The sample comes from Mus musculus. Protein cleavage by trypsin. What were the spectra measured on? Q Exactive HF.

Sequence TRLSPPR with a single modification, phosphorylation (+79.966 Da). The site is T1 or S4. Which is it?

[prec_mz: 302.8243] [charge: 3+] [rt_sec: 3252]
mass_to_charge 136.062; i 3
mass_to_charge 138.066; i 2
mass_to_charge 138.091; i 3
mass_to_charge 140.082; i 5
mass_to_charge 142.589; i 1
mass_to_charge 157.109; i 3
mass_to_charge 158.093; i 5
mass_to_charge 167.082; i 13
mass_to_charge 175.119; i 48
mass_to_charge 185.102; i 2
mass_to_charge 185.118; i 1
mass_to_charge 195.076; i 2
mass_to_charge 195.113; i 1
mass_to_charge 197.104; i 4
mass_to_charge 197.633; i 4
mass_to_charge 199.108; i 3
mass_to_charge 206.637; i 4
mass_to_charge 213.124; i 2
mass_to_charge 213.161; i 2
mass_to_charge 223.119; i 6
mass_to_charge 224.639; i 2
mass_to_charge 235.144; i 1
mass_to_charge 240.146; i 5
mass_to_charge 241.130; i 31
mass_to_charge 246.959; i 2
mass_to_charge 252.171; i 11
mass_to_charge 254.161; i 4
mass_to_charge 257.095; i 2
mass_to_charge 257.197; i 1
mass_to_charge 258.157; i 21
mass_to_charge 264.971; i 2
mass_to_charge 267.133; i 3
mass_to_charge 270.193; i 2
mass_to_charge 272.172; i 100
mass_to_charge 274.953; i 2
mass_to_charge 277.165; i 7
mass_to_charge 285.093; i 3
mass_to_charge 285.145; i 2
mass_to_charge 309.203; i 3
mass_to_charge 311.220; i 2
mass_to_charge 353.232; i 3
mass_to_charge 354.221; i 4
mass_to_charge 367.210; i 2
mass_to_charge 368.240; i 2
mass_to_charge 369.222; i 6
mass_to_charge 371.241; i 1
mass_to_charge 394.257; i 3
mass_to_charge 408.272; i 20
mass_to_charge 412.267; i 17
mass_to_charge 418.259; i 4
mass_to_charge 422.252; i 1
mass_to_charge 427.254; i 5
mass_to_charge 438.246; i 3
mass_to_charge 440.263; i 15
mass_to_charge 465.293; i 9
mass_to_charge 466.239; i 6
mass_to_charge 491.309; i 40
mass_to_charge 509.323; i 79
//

The site is S4, and the peptide is written TRLS[Phospho]PPR. It is S4, and not T1, that fits b2+ at 258.157 and b3+ at 371.241.

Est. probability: 0.99
Matched peaks: 175.119 is y1+; 272.172 is y2+; 369.222 is y3+; 185.118 is y3++; 258.157 is b2+; 371.241 is b3+; 157.109 is y1-H2O+; 158.093 is y1-NH3+; 254.161 is y2-H2O+; 438.246 is y4-H3PO4+; 354.221 is y6-H3PO4++; 240.146 is b2-H2O+; 241.130 is b2-NH3+; 353.232 is b3-H2O+; 440.263 is b4-H3PO4+; 195.113 is internal PP; 270.193 is internal RL